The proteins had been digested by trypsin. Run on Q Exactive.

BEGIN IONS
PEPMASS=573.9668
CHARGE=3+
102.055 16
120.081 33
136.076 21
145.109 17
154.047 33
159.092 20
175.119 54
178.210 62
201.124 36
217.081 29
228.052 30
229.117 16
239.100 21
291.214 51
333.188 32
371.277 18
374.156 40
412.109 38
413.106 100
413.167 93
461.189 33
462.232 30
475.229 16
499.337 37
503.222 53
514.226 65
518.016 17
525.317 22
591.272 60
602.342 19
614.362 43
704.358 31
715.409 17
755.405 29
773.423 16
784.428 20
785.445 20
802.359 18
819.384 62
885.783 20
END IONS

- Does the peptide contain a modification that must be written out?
  Yes, the peptide bears an iTRAQ 4-plex tag on the N-terminus.

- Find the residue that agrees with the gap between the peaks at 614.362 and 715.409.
  The difference is 101.047, which corresponds to threonine (T), residue mass 101.048.

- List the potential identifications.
  [iTRAQ4plex]-ILGADTSVDLEETGR [high]

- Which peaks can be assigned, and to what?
  102.055 E immonium, 145.109 whole tag, 175.119 y1, 333.188 y3, 371.277 b2, 462.232 y4, 499.337 b4, 591.272 y5, 614.362 b5, 704.358 y6, 715.409 b6, 784.428 b7-H2O, 802.359 y7-NH3, 819.384 y7

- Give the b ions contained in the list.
  b2, b4, b5 and b6.

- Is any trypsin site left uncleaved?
  There are none.

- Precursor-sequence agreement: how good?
  Calculation gives m/z 573.9676, hence an error of -1.3 ppm.

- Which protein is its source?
  ATP synthase F(1) complex subunit alpha, mitochondrial (Atp5f1a, Q03265), residues 59 to 73.